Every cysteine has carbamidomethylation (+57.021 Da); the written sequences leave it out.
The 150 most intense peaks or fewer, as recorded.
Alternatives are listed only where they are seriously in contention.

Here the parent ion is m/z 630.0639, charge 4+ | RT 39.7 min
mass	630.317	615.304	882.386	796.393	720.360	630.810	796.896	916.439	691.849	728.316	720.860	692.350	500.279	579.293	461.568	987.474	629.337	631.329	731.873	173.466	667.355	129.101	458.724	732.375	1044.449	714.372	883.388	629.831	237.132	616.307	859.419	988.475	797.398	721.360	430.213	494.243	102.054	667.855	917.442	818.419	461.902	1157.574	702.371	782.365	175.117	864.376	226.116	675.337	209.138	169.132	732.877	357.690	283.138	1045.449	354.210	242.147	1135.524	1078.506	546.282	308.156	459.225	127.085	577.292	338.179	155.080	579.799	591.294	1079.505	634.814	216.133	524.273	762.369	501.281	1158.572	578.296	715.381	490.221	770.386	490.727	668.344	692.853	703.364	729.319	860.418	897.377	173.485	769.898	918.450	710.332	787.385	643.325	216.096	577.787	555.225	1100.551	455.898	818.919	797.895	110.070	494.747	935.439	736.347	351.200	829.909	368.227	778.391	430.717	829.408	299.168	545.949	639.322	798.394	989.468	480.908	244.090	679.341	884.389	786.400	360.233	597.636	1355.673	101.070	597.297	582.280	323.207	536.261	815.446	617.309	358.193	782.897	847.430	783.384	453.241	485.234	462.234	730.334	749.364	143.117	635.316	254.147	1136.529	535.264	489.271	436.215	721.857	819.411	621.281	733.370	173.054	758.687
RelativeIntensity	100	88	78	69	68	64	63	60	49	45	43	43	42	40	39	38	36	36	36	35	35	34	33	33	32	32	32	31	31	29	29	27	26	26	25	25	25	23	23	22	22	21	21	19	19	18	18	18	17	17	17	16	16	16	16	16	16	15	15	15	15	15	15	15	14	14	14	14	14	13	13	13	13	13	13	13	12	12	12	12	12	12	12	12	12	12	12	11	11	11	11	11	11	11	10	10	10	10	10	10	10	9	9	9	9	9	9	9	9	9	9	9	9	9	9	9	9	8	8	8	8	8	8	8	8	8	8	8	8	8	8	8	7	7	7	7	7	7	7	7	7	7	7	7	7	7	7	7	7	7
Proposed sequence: GDAGP(ox)KGEPGPVGPQGLAGPSGEEGKR
Confidence in the match: 0.60
Could also be: GDAGPKGEP(ox)GPVGPQGLAGPSGEEGKR (confidence 0.10)
Annotated peaks under the best match:
m/z 882.386: b10
m/z 720.360: y15 2+
m/z 916.439: y9
m/z 691.849: y14 2+
m/z 728.316: b8
m/z 720.860: y15 2+ iso1
m/z 692.350: y14 2+ iso1
m/z 579.293: y12 2+
m/z 461.568: y14 3+
m/z 987.474: y10
m/z 458.724: y9 2+
m/z 883.388: b10 iso1
m/z 859.419: y8
m/z 988.475: y10 iso1
m/z 721.360: y15 2+ iso2
m/z 430.213: y8 2+
m/z 494.243: y10 2+
m/z 102.054: immonium E
m/z 917.442: y9 iso1
m/z 818.419: y17 2+
m/z 461.902: y14 3+ iso1
m/z 1157.574: y12
m/z 175.117: y1
m/z 864.376: b10-H2O
m/z 226.116: PQ internal
m/z 675.337: y6
m/z 283.138: GPQ internal
m/z 242.147: P(ox)K internal
m/z 1135.524: b13
m/z 1078.506: b12
m/z 546.282: y17 3+ iso1
m/z 459.225: y9 2+ iso1
m/z 127.085: PG-CO internal
m/z 155.080: PG internal
m/z 579.799: y12 2+ iso1
m/z 1079.505: b12 iso1
m/z 634.814: y13-NH3 2+
m/z 762.369: y7
m/z 1158.572: y12 iso1
m/z 490.221: b11 2+
m/z 490.727: b11 2+ iso1
m/z 692.853: y14 2+ iso2
m/z 729.319: b8 iso1
m/z 860.418: y8 iso1
m/z 769.898: y16 2+
m/z 918.450: y9 iso2
m/z 643.325: y13 2+
m/z 216.096: a3
m/z 1100.551: y11
m/z 818.919: y17 2+ iso1
m/z 494.747: y10 2+ iso1
m/z 351.200: PGPV internal
m/z 430.717: y8 2+ iso1
m/z 299.168: GP(ox)K internal
m/z 545.949: y17 3+
m/z 244.090: b3
m/z 884.389: b10 iso2
m/z 360.233: y3
m/z 101.070: immonium Q
m/z 582.280: P(ox)KGEPG internal
m/z 485.234: y10-H2O 2+
m/z 462.234: y14 3+ iso2
m/z 635.316: y13-NH3 2+ iso1
m/z 254.147: GPV internal
m/z 1136.529: b13 iso1
m/z 489.271: y4
m/z 721.857: y15 2+ iso3
m/z 173.054: b2

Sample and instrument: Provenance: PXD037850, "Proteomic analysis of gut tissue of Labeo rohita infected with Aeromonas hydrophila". The sample under study is from Labeo rohita. The sample: material: intestine tissue; treatment: vehicle (PBS injection); time: 48 hours post infection. Enzyme: trypsin. Data were collected with HCD fragmentation on Orbitrap Fusion.